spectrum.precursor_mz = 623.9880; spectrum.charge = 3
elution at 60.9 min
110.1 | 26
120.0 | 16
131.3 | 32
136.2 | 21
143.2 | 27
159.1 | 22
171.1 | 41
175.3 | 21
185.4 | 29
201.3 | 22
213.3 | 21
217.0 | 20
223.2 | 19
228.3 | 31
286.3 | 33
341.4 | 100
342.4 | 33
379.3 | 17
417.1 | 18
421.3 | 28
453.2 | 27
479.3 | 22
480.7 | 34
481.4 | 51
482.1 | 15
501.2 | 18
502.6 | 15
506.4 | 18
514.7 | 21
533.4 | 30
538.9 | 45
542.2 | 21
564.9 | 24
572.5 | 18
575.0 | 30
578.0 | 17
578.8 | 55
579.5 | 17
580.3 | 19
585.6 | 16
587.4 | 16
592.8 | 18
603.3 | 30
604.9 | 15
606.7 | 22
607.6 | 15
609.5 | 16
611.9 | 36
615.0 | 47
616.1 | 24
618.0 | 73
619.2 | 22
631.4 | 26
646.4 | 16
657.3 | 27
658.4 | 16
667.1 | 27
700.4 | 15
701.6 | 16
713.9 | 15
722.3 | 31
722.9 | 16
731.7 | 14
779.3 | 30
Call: GTSYQSPHGIPIDLLDR with an M+1 precursor (very likely, 85%)
Modifications: none
Elemental formula: C82H129N23O27
Monoisotopic mass: 1867.9428 Da
Explained intensity: 15%
Backbone bonds with an ion: 5 of 16
Protein's organism: Mus musculus
Measured neutral mass: 1868.942 Da (M+1 peak)
Ion assignments:
631.4  y5
575.0  y10^2+
667.1  y12^2+ +SP
159.1  b2 +GT
514.7  b10^2+
618.0  precursor-H2O^3+
110.1  immonium H
136.2  immonium Y

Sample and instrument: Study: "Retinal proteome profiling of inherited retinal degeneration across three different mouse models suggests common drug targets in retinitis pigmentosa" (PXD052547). Material from Mus musculus was analysed. The sample: material: retina; genotype: RhoP23H/WT heterozygous; health: retinitis pigmentosa model (autosomal dominant). enzyme=trypsin. The fragmentation method was HCD, and the measurements were made on Orbitrap Fusion Lumos. Fragment tolerance: 0.5 m/z.